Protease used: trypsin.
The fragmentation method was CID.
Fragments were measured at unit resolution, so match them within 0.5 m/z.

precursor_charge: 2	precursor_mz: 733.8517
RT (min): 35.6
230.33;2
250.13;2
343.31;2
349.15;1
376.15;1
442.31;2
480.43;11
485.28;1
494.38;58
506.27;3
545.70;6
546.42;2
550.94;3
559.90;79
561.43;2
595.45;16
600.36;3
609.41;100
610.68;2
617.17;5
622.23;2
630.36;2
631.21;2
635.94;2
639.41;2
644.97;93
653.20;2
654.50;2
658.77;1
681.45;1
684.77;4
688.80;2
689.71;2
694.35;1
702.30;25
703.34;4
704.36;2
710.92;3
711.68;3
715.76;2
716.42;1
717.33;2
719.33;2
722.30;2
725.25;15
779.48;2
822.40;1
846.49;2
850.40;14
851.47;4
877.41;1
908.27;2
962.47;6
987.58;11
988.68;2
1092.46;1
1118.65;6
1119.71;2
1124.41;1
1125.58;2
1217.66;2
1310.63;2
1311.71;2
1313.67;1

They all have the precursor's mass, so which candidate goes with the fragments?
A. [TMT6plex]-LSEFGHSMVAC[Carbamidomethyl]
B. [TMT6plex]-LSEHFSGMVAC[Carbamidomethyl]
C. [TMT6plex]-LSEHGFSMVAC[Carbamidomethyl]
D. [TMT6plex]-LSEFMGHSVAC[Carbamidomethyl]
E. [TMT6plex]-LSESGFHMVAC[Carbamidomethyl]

The answer is E. Matching the b and y ions to the spectrum gives 14 for A, 13 for B, 13 for C, 11 for D and 16 for E.

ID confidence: 99%
Peak identities:
- 609.41: b9^2
- 644.97: b10^2
- 559.90: b8^2
- 494.38: b7^2
- 850.40: b6
- 987.58: b7
- 480.43: y4
- 1118.65: b8
- 617.17: y5
- 851.47: b6 iso1
- 908.27: y8
- 250.13: y2
- 1217.66: b9
- 1119.71: b8 iso1
- 988.68: b7 iso1